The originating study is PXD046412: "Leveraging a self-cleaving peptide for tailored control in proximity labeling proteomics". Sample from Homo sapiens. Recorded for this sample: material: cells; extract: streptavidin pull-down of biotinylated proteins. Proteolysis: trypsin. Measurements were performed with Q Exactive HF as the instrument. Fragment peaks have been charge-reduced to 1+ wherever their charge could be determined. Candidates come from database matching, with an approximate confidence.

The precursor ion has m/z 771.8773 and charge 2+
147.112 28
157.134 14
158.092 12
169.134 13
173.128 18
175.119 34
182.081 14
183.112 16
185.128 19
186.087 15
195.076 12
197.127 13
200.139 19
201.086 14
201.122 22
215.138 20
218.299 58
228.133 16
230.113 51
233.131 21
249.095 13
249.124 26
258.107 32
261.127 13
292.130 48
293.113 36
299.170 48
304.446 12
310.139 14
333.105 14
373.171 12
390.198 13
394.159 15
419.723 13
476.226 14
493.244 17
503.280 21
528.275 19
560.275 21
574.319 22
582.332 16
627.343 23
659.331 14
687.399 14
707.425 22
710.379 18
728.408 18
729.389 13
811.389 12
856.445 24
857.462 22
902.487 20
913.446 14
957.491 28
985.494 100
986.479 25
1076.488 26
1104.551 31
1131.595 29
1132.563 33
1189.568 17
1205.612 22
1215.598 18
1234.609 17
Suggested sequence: IREEVTQEFTQY, probability 99%
Modified residues: none | Calculated monoisotopic mass: 1541.7362 Da | Precursor error: +2.5 ppm | Share of listed intensity explained: 29% | Bond coverage: 7 of 11 | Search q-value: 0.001 | Source protein: Kinesin-like protein KIF20B (KIF20B, Q96Q89) | Neutral mass: 1541.740 Da | Specificity: one end was not made by the enzyme | Order not shown by the fragments: I1-E4, T6-Q7
Marked peaks: y(1)+ 182.081; y(2)+ 310.139; b(4)+ 528.275; b(5)+ 627.343; b(7)+ 856.445; b(8)+ 985.494; b(8)++ 493.244; b(9)+ 1132.563; y(2)-H2O+ 292.130; y(2)-NH3+ 293.113; y(3)-NH3+ 394.159; b(6)-H2O+ 710.379; b(7)-H2O++ 419.723; b(10)-H2O+ 1215.598; a(8)+ 957.491